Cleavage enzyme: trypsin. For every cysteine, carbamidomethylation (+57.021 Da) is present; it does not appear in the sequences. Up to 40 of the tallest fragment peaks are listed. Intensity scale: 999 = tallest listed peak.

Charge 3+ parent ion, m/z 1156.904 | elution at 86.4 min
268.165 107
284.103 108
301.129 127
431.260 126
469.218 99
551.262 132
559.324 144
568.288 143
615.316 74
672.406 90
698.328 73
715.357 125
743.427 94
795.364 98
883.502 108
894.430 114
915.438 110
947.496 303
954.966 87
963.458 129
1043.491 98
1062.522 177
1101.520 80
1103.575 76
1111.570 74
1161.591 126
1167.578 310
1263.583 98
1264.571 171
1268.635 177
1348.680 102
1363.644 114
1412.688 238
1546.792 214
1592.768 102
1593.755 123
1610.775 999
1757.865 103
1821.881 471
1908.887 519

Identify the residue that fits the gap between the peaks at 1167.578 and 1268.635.
Gap: 101.057 | Match: threonine (T) | Residue mass: 101.048

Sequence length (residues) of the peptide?
Peptide length = 33 residues.

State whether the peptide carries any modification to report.
Yes. The peptide carries the following: oxidation on M26.

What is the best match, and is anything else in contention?
1. WNPAVFAEQGYVVVSPNPTGSTGYGM[Oxidation]ALQNGIK, probability 99%

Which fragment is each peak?
431.260	y4
559.324	y5
672.406	y6
947.496	y9
1167.578	y11
1268.635	y12
1412.688	y14
1610.775	y16
1821.881	y18
1908.887	y19
954.966	y19++
1103.575	y22++
301.129	b2
469.218	b4
568.288	b5
715.357	b6
915.438	b8
1043.491	b9
1263.583	b11
883.502	y9-CH4SO
1348.680	y14-CH4SO
1546.792	y16-CH4SO
1592.768	y16-H2O
1593.755	y16-NH3
284.103	b2-NH3
551.262	b5-NH3
698.328	b6-NH3
268.165	int PAV
615.316	int PAVFAE

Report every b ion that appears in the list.
b2, b4, b5, b6, b8, b9 and b11.

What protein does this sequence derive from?
Dipeptidyl-peptidase V (SMACR_04565, A0A8S9A5Q7), residues 524 to 556.